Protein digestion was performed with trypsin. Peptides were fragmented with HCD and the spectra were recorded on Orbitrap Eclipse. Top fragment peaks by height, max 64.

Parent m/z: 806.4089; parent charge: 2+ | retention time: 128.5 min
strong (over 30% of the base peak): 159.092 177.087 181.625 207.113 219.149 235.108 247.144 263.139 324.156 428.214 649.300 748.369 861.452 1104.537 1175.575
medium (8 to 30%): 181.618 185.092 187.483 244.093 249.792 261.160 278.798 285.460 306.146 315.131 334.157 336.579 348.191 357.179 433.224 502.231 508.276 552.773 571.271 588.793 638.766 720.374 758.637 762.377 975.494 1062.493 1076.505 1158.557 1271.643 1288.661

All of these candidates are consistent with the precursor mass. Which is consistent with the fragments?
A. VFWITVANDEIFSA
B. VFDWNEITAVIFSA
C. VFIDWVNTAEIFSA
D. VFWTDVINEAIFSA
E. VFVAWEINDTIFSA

D fits best. b and y ions with a match: 6 for A, 6 for B, 6 for C, 12 for D and 5 for E.

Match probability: 0.99
Identified fragments:
159.092 → imm. W
177.087 → y2
207.113 → FS-CO internal
219.149 → a2
235.108 → FS internal
244.093 → NE internal
247.144 → b2
261.160 → IF internal
306.146 → y3-H2O
315.131 → NEA internal
324.156 → y3
334.157 → FW internal
348.191 → IFS internal
357.179 → INE internal
428.214 → INEA internal
433.224 → b3
502.231 → WTDV internal
508.276 → y5
649.300 → b5
720.374 → a6
748.369 → b6
861.452 → b7
975.494 → b8
1104.537 → b9
1158.557 → b10-NH3
1175.575 → b10
1271.643 → b11-NH3
1288.661 → b11